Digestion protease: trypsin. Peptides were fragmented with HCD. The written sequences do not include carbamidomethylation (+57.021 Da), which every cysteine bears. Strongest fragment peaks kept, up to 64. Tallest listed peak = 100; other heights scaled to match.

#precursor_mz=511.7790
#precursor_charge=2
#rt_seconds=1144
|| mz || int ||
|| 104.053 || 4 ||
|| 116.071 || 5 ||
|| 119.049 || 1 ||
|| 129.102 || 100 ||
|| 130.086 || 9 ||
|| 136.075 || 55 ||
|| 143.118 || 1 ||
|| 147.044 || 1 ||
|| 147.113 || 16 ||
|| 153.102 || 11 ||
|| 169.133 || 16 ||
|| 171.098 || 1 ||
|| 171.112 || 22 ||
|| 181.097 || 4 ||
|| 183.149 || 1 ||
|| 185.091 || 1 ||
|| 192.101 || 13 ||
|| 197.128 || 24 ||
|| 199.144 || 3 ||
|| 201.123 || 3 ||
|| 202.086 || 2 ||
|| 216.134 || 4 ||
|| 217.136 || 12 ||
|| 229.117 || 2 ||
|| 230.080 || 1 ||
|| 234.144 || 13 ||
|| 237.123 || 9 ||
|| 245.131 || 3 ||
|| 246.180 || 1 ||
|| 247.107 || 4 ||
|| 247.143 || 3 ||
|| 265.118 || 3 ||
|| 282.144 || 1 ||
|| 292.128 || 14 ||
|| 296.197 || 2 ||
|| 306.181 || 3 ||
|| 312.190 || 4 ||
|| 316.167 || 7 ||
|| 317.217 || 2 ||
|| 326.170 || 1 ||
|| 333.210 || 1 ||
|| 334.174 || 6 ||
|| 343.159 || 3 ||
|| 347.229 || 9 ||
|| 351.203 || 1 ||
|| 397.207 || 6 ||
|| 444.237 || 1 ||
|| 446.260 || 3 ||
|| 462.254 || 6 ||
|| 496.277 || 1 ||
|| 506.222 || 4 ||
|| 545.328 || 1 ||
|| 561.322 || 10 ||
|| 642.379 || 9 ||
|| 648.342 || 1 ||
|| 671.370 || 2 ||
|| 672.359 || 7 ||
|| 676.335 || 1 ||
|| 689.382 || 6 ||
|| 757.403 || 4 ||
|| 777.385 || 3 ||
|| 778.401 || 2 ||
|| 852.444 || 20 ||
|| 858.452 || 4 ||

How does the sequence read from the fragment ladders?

With m/z 511.7790 and charge 2+, the precursor has a neutral mass of 1021.543 Da.

y series | from C-terminus | start H2O + H+ (19.018):
y1 147.113: +128.095 = K
y2 234.144: +87.031 = S
y3 347.229: +113.085 = L/I
y4 462.254: +115.025 = D
y5 561.322: +99.068 = V
y6 689.382: +128.060 = Q
y7 852.444: +163.062 = Y
Last y ion to whole peptide (MH+): 170.11 = a gap consistent with A + V, or G + L/I

For the b series, read from the N-terminus and start from a proton (1.007):
b(n) 171.112: +170.105 = a gap consistent with A + V, or G + L/I
b(n) 334.174: +163.062 = Y
b(n) 676.335: +342.161 = a gap consistent with R + W
From: last b ion; to: whole peptide (MH+ - H2O); difference: 328.21 = a gap that this step does not resolve

Result: <170.105>YQVDLSK, incomplete where a mass is shown. L = Leu or Ile.

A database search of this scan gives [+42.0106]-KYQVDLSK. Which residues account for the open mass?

The gap of 170.105 is [+42.0106]-K, calculated 170.106.
Its calculated mass is 1021.544 Da, and the precursor gives 1021.543.

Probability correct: 0.99
Identified fragments:
- y1-H2O, 129.102
- y1-NH3, 130.086
- imm. Y, 136.075
- a1, 143.118
- y1, 147.113
- b1, 171.112
- int LS, 201.123
- y2-H2O, 216.134
- int DL, 229.117
- y2, 234.144
- int YQ, 292.128
- a2, 306.181
- b2-H2O, 316.167
- b2, 334.174
- int QVD, 343.159
- y3, 347.229
- y4, 462.254
- int YQVD, 506.222
- y5, 561.322
- y6-H2O, 671.370
- y6-NH3, 672.359
- b5, 676.335
- y6, 689.382
- y7, 852.444